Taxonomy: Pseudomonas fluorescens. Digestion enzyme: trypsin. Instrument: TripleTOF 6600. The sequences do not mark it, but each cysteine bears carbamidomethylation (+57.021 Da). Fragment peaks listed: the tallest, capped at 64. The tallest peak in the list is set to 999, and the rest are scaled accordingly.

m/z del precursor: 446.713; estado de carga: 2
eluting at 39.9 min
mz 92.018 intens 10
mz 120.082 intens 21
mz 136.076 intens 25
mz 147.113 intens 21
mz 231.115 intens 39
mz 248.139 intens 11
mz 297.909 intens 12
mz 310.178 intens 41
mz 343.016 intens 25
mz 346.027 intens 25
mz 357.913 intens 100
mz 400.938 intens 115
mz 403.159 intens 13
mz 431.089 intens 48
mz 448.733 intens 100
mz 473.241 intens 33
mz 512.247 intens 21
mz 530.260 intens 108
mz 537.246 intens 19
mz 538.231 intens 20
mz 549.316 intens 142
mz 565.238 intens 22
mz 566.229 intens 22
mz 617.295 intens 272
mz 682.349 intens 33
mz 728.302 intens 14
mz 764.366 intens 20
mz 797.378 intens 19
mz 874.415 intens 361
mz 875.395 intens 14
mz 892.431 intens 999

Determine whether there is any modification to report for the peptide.
No.

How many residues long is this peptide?
Peptide length = 7 residues.

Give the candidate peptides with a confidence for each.
QFSGYYK (almost certain, 99%)

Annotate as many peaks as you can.
120.082: imm. F
136.076: imm. Y
147.113: y1
248.139: a2
310.178: y2
403.159: b4-17
473.241: y3
530.260: y4
565.238: b5-18
566.229: b5-17
617.295: y5
728.302: b6-18
764.366: y6

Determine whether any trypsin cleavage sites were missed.
None were missed.